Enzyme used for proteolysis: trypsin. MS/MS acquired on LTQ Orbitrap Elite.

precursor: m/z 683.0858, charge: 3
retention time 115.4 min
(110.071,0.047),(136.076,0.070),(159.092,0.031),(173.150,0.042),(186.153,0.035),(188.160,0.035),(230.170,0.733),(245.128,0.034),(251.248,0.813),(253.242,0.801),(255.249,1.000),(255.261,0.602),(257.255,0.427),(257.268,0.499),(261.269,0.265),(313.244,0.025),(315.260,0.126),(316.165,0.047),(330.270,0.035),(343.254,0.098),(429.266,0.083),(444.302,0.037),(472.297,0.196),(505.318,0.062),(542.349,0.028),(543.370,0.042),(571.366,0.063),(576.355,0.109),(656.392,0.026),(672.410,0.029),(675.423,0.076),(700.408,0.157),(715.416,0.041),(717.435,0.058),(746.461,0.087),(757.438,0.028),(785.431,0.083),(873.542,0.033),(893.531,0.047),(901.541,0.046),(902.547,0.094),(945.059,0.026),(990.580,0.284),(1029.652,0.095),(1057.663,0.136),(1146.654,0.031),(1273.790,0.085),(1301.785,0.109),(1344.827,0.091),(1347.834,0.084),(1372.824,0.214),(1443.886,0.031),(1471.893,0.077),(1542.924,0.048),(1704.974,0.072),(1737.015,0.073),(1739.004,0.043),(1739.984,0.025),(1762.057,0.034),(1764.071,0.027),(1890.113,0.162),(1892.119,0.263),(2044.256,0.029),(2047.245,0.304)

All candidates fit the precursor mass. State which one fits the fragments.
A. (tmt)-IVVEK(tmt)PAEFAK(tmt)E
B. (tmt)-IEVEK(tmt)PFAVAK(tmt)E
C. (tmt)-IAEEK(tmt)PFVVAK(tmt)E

Candidate B: (tmt)-IEVEK(tmt)PFAVAK(tmt)E. Matching b and y ions: 6 for A, 16 for B and 9 for C.

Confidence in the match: confident
Peak labels: 230.170 whole tag, 2047.245 p, 990.580 y7, 1372.824 b8, 472.297 b2, 700.408 b4, 1057.663 b5, 315.260 a1, 576.355 y3, 1301.785 b7, 343.254 b1, 1344.827 a8, 746.461 y5, 1273.790 a7, 1347.834 y8, 1471.893 b9, 675.423 y4, 571.366 b3, 505.318 y2, 1542.924 b10, 893.531 y6, 316.165 int PFA, 543.370 a3, 715.416 int EVEK(tmt), 444.302 a2, 672.410 a4